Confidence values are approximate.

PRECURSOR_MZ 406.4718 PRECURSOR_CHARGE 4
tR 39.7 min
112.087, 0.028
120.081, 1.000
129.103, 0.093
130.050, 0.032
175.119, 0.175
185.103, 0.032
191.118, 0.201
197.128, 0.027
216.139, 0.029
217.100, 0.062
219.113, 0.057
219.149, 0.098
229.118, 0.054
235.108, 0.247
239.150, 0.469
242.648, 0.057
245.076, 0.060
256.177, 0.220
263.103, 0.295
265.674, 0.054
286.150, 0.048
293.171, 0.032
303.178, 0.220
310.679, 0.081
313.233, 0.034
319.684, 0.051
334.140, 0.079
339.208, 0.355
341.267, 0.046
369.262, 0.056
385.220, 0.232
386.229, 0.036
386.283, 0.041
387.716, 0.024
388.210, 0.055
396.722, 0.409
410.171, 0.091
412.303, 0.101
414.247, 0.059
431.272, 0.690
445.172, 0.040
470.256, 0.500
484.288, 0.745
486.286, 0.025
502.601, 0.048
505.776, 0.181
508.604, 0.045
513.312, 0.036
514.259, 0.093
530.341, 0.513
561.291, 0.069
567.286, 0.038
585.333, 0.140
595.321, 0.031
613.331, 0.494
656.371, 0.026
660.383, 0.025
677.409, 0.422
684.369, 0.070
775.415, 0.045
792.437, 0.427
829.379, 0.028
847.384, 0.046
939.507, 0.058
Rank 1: VRLDEAFDFVKQR (confident)
Mods: none; Theoretical neutral mass: 1621.8576 Da; Cleavages seen: 12 of 12; Order not shown by the fragments: none
Interpreted peaks:
112.087, 0.028 <imm R-NH3>
120.081, 1.000 <b2-NH3(2+)>
129.103, 0.093 <?>
130.050, 0.032 <?>
175.119, 0.175 <y1>
185.103, 0.032 <?>
191.118, 0.201 <AF-CO internal>
197.128, 0.027 <?>
216.139, 0.029 <y3(2+)>
217.100, 0.062 <?>
219.113, 0.057 <AF internal>
219.149, 0.098 <?>
229.118, 0.054 <LD internal>
235.108, 0.247 <FD-CO internal>
239.150, 0.469 <b2-NH3>
242.648, 0.057 <b4(2+)>
245.076, 0.060 <DE internal>
256.177, 0.220 <b2>
263.103, 0.295 <FD internal>
265.674, 0.054 <y4(2+)>
286.150, 0.048 <y2-NH3>
293.171, 0.032 <?>
303.178, 0.220 <y2>
310.679, 0.081 <?>
313.233, 0.034 <?>
319.684, 0.051 <?>
334.140, 0.079 <AFD internal>
339.208, 0.355 <y5(2+)>
341.267, 0.046 <a3>
369.262, 0.056 <b3>
385.220, 0.232 <RLD internal>
386.229, 0.036 <?>
386.283, 0.041 <?>
387.716, 0.024 <y6-H2O(2+)>
388.210, 0.055 <y6-NH3(2+)>
396.722, 0.409 <y6(2+)>
410.171, 0.091 <FDF internal>
412.303, 0.101 <?>
414.247, 0.059 <y3-NH3>
431.272, 0.690 <y3>
445.172, 0.040 <?>
470.256, 0.500 <y7(2+)>
484.288, 0.745 <b4>
486.286, 0.025 <?>
502.601, 0.048 <?>
505.776, 0.181 <y8(2+)>
508.604, 0.045 <y12(3+)>
513.312, 0.036 <y4-NH3>
514.259, 0.093 <RLDE internal>
530.341, 0.513 <y4>
561.291, 0.069 <y9-H2O(2+)>
567.286, 0.038 <?>
585.333, 0.140 <a5>
595.321, 0.031 <b5-H2O>
613.331, 0.494 <b5>
656.371, 0.026 <a6>
660.383, 0.025 <y5-NH3>
677.409, 0.422 <y5>
684.369, 0.070 <b6>
775.415, 0.045 <y6-NH3>
792.437, 0.427 <y6>
829.379, 0.028 <?>
847.384, 0.046 <?>
939.507, 0.058 <y7>

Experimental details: Dissociation method: HCD. Source: synthetic peptides.